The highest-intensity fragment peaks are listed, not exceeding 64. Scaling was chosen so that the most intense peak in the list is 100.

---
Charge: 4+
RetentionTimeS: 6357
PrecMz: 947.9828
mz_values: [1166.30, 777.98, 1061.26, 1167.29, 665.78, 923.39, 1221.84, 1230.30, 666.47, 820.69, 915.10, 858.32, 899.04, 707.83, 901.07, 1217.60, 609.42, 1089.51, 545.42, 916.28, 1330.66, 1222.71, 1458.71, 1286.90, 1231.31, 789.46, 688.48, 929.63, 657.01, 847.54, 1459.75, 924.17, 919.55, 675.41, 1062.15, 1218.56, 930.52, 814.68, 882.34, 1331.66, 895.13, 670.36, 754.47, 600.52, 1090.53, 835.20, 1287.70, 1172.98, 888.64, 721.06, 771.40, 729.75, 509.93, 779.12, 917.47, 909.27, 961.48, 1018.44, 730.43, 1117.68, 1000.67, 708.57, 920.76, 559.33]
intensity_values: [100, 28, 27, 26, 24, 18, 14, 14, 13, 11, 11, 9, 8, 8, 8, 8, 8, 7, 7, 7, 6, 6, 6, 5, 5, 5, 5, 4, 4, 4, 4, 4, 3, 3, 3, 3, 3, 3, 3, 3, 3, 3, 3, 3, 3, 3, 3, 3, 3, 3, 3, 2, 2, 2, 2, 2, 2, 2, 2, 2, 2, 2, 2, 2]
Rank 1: (+229.16)-EAEETN(+0.98)GGAQIQPLPADC(+57.02)GISSATEK(+229.16)PDSK(+229.16), probability 0.85 / something unlisted, probability 0.15
Modifications: a TMT 6/10/11-plex tag on the N-terminus, deamidation on N6, carbamidomethylation on C18, a TMT 6/10/11-plex tag on K26 and a TMT 6/10/11-plex tag on K30; Monoisotopic mass: 3787.9031 Da; Error: -0.3 ppm; Intensity explained: 60%; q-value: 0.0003; Source protein: ERBB receptor feedback inhibitor 1 (ERRFI1, Q9UJM3); Neutral mass: 3787.902 Da; Order not fixed by the main ion series: E1-E3, N6-G7, P15-K26, P27-K30
Annotated peaks:
ion	m/z
y18(2+)	1166.30
y18(3+)	777.98
y16(2+)	1061.26
b11(2+)	665.78
y19(2+)	1230.30
y19(3+)	820.69
y20(3+)	858.32
y16(3+)	707.83
y21(3+)	901.07
b10	1217.60
b9	1089.51
b11	1330.66
b12	1458.71
y20(2+)	1286.90
b5	789.46
b4	688.48
b12 M+1	1459.75
y4	675.41
b10 M+1	1218.56
b11 M+1	1331.66
b4-H2O	670.36
b9 M+1	1090.53
b5-H2O	771.40
b7	961.48
b8	1018.44
y17(2+)	1117.68
b3	559.33

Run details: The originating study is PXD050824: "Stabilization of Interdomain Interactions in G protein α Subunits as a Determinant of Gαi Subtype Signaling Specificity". Taxonomy: Homo sapiens. Digestion enzyme: trypsin. Which instrument and fragmentation? Orbitrap Fusion and CID. Fragments were measured at unit resolution, so match them within 0.5 m/z.